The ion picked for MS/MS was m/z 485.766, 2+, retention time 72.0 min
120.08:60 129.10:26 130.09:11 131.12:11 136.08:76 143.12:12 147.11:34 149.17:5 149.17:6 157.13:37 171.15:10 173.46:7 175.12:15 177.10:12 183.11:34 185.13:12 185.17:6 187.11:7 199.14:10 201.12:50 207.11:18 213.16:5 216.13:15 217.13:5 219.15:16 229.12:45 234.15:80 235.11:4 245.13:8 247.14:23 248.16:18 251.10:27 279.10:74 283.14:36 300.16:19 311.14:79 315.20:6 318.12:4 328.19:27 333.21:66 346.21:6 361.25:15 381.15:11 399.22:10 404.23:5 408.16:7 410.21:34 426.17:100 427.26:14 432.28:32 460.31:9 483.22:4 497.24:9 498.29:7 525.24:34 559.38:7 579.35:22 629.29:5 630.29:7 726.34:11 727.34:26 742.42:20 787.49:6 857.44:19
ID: IDYFVVSK
Estimated confidence: secure, 99%
Lower-ranked matches: none
Backbone bonds with an ion: 7 of 7
Source protein: Exodeoxyribonuclease III (xth, D5RE30)
Protein's organism: Fusobacterium nucleatum
Precursor neutral mass: 969.517 Da
Order not fixed by the main ion series: none
Marked peaks: 147.11 is y1 +K | 234.15 is y2 +S | 333.21 is y3 +V | 432.28 is y4 +V | 579.35 is y5 +F | 742.42 is y6 +Y | 857.44 is y7 +D | 229.12 is b2 +ID | 129.10 is y1-H2O | 130.09 is y1-NH3 | 216.13 is y2-H2O | 315.20 is y3-H2O | 201.12 is a2 | 346.21 is int. FVV | 410.21 is int. YFV | 426.17 is int. DYF | 525.24 is int. DYFV | 120.08 is immonium F | 136.08 is immonium Y

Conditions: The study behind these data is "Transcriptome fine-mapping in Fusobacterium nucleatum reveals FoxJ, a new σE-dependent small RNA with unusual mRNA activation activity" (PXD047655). Sample species: Fusobacterium nucleatum subsp. nucleatum ATCC 23726. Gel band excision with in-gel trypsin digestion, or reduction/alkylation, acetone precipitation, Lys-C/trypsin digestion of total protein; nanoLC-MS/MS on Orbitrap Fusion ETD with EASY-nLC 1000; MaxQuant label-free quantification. The sample: strain: ATCC 23726; material: cells; genome: NZ_CP028109.1. The digestion used trypsin. Setup: Orbitrap Fusion, HCD.